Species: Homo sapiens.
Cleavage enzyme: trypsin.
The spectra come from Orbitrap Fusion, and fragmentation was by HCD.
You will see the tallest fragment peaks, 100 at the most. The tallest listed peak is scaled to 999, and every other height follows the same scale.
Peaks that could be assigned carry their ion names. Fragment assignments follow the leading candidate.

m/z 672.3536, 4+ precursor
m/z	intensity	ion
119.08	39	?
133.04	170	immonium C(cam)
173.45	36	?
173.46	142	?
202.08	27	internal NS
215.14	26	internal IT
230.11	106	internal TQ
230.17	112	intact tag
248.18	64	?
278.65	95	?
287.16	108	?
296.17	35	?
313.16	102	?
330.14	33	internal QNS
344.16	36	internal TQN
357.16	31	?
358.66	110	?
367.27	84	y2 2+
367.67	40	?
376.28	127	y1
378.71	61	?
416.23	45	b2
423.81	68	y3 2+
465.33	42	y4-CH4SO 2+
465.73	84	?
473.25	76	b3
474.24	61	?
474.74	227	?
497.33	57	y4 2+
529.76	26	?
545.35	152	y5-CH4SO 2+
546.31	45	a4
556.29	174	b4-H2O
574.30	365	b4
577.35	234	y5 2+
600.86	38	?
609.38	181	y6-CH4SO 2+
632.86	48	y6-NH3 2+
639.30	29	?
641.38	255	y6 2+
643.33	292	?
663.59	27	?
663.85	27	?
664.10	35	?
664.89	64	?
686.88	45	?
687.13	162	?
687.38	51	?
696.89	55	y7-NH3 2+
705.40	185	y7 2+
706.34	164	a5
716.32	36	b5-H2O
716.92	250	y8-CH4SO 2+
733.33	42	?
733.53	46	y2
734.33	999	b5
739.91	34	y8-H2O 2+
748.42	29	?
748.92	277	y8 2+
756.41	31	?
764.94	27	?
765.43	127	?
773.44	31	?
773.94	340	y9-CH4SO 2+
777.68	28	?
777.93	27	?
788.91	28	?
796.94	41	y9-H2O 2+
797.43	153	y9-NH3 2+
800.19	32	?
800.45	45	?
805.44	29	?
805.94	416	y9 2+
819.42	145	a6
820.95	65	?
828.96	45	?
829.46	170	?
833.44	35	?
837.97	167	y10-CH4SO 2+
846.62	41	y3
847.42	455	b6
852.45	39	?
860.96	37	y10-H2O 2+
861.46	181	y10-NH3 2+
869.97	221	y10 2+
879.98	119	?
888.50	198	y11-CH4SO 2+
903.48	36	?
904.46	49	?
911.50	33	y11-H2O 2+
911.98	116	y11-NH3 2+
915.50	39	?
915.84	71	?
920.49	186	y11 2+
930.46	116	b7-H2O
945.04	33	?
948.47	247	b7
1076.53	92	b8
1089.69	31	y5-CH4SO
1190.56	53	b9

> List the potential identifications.
1. [+229.1629]-GEGTC[+57.0215]ITQNSQQC[+57.0215]M[+15.9949]LK[+229.1629]K[+229.1629]: 0.99

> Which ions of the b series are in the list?
b2, b3, b4, b5, b6, b7, b8 and b9.